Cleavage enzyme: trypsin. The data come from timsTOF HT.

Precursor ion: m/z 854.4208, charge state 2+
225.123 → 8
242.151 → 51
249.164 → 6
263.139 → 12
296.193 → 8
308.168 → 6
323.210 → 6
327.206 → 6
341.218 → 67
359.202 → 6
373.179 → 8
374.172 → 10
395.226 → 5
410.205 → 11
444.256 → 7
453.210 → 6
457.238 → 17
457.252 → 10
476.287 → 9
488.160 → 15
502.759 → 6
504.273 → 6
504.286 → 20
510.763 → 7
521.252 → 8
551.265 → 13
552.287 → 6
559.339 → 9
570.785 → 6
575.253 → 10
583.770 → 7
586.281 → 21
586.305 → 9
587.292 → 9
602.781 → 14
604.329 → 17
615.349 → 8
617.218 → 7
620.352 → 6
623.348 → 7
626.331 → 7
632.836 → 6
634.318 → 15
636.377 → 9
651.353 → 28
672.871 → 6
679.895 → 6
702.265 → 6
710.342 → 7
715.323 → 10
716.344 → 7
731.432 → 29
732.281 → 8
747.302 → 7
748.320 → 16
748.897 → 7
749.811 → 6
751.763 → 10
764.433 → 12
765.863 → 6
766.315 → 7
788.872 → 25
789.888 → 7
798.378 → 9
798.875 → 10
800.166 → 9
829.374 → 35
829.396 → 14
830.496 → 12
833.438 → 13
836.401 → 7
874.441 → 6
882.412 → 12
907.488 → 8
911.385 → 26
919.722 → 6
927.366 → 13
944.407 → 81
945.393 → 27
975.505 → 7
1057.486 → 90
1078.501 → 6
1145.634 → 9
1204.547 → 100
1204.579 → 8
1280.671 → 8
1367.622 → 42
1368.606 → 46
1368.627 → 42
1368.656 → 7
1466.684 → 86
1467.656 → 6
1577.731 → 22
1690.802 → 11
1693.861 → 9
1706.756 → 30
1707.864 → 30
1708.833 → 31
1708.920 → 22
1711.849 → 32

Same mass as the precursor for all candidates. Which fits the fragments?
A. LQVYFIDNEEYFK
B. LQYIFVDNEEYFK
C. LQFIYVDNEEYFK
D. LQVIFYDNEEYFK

Best fit: A
Matched b and y ions by option: 15 for A, 8 for B, 8 for C and 10 for D.

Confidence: 99%
Peak labels: {"225.123": "b2-17", "242.151": "b2", "263.139": "internal-VY", "323.210": "b3-18", "341.218": "b3", "410.205": "internal-VYF", "457.238": "y3", "476.287": "a4", "488.160": "internal-DNEE", "504.286": "b4", "586.281": "y4", "602.781": "y9^2", "634.318": "b5-17", "651.353": "b5", "715.323": "y5", "764.433": "b6", "788.872": "y12-18^2", "829.374": "y6", "927.366": "y7-17", "944.407": "y7", "975.505": "b8-18", "1057.486": "y8", "1204.547": "y9", "1367.622": "y10", "1368.627": "y10 isotope", "1466.684": "y11", "1577.731": "y12-17"}